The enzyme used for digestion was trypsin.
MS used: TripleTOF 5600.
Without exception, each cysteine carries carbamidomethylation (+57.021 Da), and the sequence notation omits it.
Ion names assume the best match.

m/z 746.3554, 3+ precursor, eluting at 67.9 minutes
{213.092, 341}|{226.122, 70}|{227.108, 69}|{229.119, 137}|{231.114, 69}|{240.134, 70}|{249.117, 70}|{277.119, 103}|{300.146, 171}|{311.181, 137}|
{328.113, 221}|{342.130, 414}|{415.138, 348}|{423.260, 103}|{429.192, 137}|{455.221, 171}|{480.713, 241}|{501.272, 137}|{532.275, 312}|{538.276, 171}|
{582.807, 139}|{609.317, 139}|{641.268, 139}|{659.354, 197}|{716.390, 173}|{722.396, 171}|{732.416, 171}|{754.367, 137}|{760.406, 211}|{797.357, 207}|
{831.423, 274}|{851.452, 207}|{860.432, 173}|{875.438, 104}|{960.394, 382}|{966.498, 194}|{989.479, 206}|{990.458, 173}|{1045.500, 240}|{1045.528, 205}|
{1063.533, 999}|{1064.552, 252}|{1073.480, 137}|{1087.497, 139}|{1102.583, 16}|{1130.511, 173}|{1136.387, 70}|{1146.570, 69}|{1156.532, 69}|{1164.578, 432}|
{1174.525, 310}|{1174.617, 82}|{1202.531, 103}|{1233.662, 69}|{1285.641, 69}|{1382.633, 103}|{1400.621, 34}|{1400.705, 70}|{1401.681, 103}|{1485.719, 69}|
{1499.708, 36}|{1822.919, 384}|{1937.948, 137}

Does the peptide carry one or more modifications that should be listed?
No modifications to list.

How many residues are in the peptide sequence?
Peptide length = 19 residues.

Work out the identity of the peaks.
m/z 423.260: y3 +LYK
m/z 609.317: y5 +AD
m/z 722.396: y6 +L
m/z 851.452: y7 +E
m/z 1063.533: y9 +PD
m/z 532.275: y9(2+)
m/z 1164.578: y10 +T
m/z 1822.919: y15
m/z 1937.948: y16 +D
m/z 415.138: b4
m/z 797.357: b7 +PER
m/z 960.394: b8 +Y
m/z 480.713: b8(2+)
m/z 1073.480: b9 +I
m/z 1174.525: b10 +T
m/z 1045.528: y9-H2O
m/z 1146.570: y10-H2O
m/z 1156.532: b10-H2O
m/z 1045.500: a9
m/z 229.119: int DL
m/z 328.113: int PDD
m/z 342.130: int DPE
m/z 659.354: int PERYI

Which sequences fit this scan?
SPDDPERYITPDELADLYK
Probability correct: 99%
Could also be: -

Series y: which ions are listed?
y3, y5, y6, y7, y9, y10, y15 and y16.

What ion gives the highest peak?
That peak, m/z 1063.533, is y9: the last 9 residues (PDELADLYK), charge 1+.

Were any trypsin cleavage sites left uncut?
1 missed, following R7.

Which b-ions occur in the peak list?
b4, b7, b8, b9 and b10.